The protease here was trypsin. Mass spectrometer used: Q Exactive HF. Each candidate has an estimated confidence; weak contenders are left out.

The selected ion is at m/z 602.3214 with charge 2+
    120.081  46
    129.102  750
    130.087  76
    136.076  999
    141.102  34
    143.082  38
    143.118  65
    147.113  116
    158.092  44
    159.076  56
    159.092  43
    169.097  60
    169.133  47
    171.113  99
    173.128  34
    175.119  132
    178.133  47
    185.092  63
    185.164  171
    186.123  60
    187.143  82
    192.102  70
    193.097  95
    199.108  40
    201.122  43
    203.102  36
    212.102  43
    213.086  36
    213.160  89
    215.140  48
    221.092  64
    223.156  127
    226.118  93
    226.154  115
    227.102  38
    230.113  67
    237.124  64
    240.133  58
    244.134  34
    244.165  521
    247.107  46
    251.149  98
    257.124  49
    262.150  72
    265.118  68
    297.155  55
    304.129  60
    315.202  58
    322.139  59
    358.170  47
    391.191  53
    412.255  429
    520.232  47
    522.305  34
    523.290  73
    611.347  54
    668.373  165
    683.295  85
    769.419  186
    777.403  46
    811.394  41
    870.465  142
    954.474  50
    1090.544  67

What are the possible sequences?
IGYTTGAQPAPK, 0.99

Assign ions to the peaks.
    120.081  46 ?
    129.102  750 y1-H2O
    130.087  76 y1-NH3
    136.076  999 immonium Y
    141.102  34 internal-PA-CO
    143.082  38 ?
    143.118  65 a2
    147.113  116 y1
    158.092  44 ?
    159.076  56 internal-TG
    159.092  43 ?
    169.097  60 internal-PA
    169.133  47 ?
    171.113  99 b2
    173.128  34 ?
    175.119  132 ?
    178.133  47 ?
    185.092  63 internal-TT-H2O
    185.164  171 ?
    186.123  60 ?
    187.143  82 ?
    192.102  70 ?
    193.097  95 internal-GY-CO
    199.108  40 ?
    201.122  43 ?
    203.102  36 internal-TT
    212.102  43 internal-TGA-H2O
    213.086  36 ?
    213.160  89 ?
    215.140  48 ?
    221.092  64 internal-GY
    223.156  127 ?
    226.118  93 internal-QP
    226.154  115 y2-H2O
    227.102  38 ?
    230.113  67 internal-TGA
    237.124  64 internal-YT-CO
    240.133  58 ?
    244.134  34 ?
    244.165  521 y2
    247.107  46 internal-YT-H2O
    251.149  98 ?
    257.124  49 internal-GAQ
    262.150  72 ?
    265.118  68 internal-YT
    297.155  55 internal-AQP
    304.129  60 internal-GYT-H2O
    315.202  58 y3
    322.139  59 internal-GYT
    358.170  47 internal-TGAQ
    391.191  53 ?
    412.255  429 y4
    520.232  47 ?
    522.305  34 ?
    523.290  73 y5-NH3
    611.347  54 y6
    668.373  165 y7
    683.295  85 ?
    769.419  186 y8
    777.403  46 ?
    811.394  41 ?
    870.465  142 y9
    954.474  50 ?
    1090.544  67 y11